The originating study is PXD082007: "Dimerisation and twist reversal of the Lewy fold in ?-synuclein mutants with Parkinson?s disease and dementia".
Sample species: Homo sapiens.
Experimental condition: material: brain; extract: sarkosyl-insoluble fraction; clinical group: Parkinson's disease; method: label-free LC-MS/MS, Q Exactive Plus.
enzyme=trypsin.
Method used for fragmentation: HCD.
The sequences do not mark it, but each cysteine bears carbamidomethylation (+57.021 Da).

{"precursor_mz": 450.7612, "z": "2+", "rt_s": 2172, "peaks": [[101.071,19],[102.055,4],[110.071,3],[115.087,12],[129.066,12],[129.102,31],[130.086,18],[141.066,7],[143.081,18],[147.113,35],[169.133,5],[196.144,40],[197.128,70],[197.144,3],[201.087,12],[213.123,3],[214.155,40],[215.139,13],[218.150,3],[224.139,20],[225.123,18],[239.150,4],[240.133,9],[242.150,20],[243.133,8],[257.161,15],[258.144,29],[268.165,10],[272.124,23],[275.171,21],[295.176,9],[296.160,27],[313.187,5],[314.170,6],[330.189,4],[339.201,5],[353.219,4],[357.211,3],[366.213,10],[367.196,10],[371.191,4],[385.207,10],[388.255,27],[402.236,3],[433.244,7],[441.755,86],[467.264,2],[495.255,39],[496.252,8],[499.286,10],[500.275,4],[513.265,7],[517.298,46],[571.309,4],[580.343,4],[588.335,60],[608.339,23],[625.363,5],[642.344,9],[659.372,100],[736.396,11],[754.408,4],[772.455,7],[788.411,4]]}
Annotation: {"659.372": "y6", "441.755": "p-H2O 2+", "588.335": "y5", "517.298": "y4", "214.155": "a2", "495.255": "b5-H2O", "147.113": "y1", "129.102": "y1-H2O", "258.144": "y2-NH3", "296.160": "b3-NH3", "388.255": "y3", "608.339": "b6-H2O", "272.124": "internal-AAE", "275.171": "y2", "224.139": "b2-H2O", "242.150": "b2", "101.071": "a1", "225.123": "b2-NH3", "130.086": "y1-NH3", "143.081": "internal-AA", "257.161": "y2-H2O", "215.139": "internal-EL-CO", "115.087": "internal-AA-CO", "201.087": "internal-AE", "736.396": "b7-H2O", "499.286": "y4-H2O", "366.213": "b4-H2O", "385.207": "internal-LAAE", "367.196": "b4-NH3", "642.344": "y6-NH3", "295.176": "b3-H2O", "243.133": "internal-EL", "772.455": "y7", "513.265": "b5", "314.170": "internal-AEL", "313.187": "b3", "330.189": "y6 2+", "102.055": "immonium E", "754.408": "b7", "571.309": "y5-NH3", "500.275": "y4-NH3", "371.191": "internal-ELQ"}
Interpretation: QLAAELQK [near certain, 99%]
PTMs: none
Monoisotopic mass: 899.5076 Da
Bonds covered: 7 of 7
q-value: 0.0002
Protein's organism: Homo sapiens